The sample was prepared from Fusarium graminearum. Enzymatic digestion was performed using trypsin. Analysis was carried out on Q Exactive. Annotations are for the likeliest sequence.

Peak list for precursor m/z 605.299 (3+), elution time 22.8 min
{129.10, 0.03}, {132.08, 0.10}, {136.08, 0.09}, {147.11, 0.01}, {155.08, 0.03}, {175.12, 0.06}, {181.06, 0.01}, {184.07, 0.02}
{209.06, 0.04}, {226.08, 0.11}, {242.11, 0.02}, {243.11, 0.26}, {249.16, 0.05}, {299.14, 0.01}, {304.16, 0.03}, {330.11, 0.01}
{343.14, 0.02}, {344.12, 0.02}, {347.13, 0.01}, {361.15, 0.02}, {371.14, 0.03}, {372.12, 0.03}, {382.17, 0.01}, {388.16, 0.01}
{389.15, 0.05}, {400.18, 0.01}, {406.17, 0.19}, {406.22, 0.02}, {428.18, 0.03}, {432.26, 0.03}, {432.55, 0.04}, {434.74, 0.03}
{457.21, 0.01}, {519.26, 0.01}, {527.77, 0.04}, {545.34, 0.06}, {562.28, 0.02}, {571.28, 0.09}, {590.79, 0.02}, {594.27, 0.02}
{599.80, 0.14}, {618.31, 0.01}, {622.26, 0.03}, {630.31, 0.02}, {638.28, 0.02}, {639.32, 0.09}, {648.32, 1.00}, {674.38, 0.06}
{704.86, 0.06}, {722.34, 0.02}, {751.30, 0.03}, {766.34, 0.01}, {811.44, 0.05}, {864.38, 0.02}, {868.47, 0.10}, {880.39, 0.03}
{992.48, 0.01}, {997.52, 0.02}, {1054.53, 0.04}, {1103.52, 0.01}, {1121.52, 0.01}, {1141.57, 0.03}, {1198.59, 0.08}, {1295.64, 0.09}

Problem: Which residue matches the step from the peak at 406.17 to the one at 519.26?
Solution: The step is 113.09; leucine or isoleucine (L/I) has residue mass 113.08 and matches it.

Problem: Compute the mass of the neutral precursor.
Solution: Taking the proton mass 1.00728 off the m/z and then multiplying by 3 gives 1812.875 Da.

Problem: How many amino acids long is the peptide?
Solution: Length: 16 residues.

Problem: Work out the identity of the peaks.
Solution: y1 = 175.12, y2 = 304.16, y3 = 432.26, y4 = 545.34, y5 = 674.38, y6 = 811.44, y6²⁺ = 406.22, y7 = 868.47, y7²⁺ = 434.74, y8 = 997.52, y9 = 1054.53, y9²⁺ = 527.77, y10 = 1141.57, y10²⁺ = 571.28, y11 = 1198.59, y11²⁺ = 599.80, y12 = 1295.64, y12²⁺ = 648.32, y13²⁺ = 704.86, b2 = 243.11, b3 = 406.17, b4 = 519.26, y10-H2O²⁺ = 562.28, y11-H2O²⁺ = 590.79, y12-H2O²⁺ = 639.32, b2-NH3 = 226.08, b3-H2O = 388.16, b3-NH3 = 389.15, PG internal = 155.08, PGS internal = 242.11, PGSG internal = 299.14, PGSGE internal = 428.18, immonium Y = 136.08

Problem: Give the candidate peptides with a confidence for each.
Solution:
- NQYIPGSGEGHELKER (99%)